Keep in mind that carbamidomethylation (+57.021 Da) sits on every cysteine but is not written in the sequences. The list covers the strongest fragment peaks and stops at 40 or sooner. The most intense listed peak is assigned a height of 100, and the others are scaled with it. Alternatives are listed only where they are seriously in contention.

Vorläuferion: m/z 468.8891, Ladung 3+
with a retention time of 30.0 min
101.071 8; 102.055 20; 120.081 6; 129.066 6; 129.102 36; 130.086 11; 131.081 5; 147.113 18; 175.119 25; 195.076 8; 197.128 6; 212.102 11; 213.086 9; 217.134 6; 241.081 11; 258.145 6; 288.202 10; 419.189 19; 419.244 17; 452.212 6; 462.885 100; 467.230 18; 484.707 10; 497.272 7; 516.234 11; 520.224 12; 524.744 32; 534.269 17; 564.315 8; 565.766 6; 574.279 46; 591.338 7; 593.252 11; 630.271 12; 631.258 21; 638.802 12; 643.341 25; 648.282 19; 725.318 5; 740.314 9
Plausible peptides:
- QEVDRNEDMIR (confidence 99%)
Modified residues: none; Molecular formula: C55H93N19O22S; Monoisotopic mass: 1403.6463 Da; Mass error: -0.6 ppm; Share of listed intensity explained: 55%; Bond coverage: 8 of 10; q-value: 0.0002; Order not shown by the fragments: R5-E7
Annotated peaks:
- 101.071: a1+
- 102.055: Imm-E
- 175.119: y1+
- 241.081: b2-NH3+
- 288.202: y2+
- 419.244: y3+
- 462.885: precursor-H2O+++
- 467.230: y7++
- 484.707: b8-H2O++
- 516.234: y8-NH3++
- 524.744: y8++
- 534.269: y4+
- 565.766: y9-NH3++
- 574.279: y9++
- 638.802: y10++
- 725.318: b6-NH3+

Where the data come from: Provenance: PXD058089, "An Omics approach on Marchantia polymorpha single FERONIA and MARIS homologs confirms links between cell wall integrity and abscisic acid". The sample derives from Marchantia polymorpha. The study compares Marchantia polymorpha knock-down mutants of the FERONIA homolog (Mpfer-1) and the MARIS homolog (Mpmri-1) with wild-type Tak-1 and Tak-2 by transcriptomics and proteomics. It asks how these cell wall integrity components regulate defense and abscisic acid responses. The digest was prepared with trypsin. MS instrument: Q Exactive Plus | fragmentation: HCD.